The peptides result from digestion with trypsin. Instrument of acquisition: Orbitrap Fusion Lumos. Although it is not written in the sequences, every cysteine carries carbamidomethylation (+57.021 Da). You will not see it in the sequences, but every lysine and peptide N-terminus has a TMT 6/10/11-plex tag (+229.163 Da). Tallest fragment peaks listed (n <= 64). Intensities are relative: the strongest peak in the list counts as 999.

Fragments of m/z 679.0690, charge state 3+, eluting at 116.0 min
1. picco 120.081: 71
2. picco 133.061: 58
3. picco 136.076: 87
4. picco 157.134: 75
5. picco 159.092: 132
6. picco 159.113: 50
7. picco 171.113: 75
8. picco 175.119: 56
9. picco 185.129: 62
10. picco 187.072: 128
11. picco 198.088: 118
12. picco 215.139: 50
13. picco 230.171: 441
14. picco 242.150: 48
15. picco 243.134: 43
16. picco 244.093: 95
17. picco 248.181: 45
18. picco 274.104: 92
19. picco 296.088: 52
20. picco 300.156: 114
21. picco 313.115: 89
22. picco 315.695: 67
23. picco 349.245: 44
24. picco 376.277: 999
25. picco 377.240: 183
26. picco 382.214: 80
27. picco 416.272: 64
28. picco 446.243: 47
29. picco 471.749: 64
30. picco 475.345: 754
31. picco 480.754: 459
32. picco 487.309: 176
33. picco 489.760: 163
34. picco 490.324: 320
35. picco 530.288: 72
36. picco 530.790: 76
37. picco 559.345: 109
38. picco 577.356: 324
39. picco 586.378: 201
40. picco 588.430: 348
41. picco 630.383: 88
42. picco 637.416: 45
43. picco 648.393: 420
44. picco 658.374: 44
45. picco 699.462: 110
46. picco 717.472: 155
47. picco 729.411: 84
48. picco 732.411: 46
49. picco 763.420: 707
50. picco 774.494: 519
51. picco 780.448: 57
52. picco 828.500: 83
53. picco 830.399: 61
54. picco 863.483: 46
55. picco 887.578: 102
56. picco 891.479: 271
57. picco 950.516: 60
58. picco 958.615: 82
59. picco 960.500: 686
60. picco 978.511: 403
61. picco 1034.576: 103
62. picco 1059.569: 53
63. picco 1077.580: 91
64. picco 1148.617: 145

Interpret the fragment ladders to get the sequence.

The 3+ precursor ion, m/z 679.0690, has neutral mass 2034.185 Da.

Start at 19.018 (water plus a proton) and follow the y series from the C-terminus:
y1 376.277: +357.259 = K(+229.16)
y2 475.345: +99.068 = V
y3 588.430: +113.085 = L/I
y4 717.472: +129.042 = E
y5 774.494: +57.022 = G
y6 887.578: +113.084 = L/I
y7 958.615: +71.037 = A
Mass difference, last y ion to MH+: 1076.58 = a gap, not read here

Beginning at a proton (1.007), read the b ions from the N-terminus:
b1 377.240: +376.233 = F with the terminal +229.16
b2 490.324: +113.084 = L/I
b3 577.356: +87.032 = S
b4 648.393: +71.037 = A
b5 763.420: +115.027 = D
b6 891.479: +128.059 = Q
b7 978.511: +87.032 = S
b8 1077.580: +99.069 = V
b9 1148.617: +71.037 = A

FISADQSVALGELVK matches; calculated mass 2034.177 Da. The mass differences alone cannot distinguish L from I.

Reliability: secure
Assignments: 376.28 y1 | 475.35 y2 | 763.42 b5 | 960.50 b7-H2O | 774.49 y5 | 230.17 whole tag | 648.39 b4 | 978.51 b7 | 588.43 y3 | 577.36 b3 | 490.32 b2 | 891.48 b6 | 377.24 b1 | 717.47 y4 | 1148.62 b9 | 187.07 internal AD | 300.16 internal LGE | 699.46 y4-H2O | 559.35 b3-H2O | 887.58 y6 | 244.09 internal DQ | 274.10 internal SAD | 1077.58 b8 | 630.38 b4-H2O | 958.62 y7 | 171.11 internal VA | 157.13 internal AL-CO | 120.08 imm F | 185.13 internal AL | 950.52 a7 | 1059.57 b8-H2O | 215.14 internal EL-CO | 242.15 internal ALG | 863.48 a6 | 349.25 a1 | 243.13 internal EL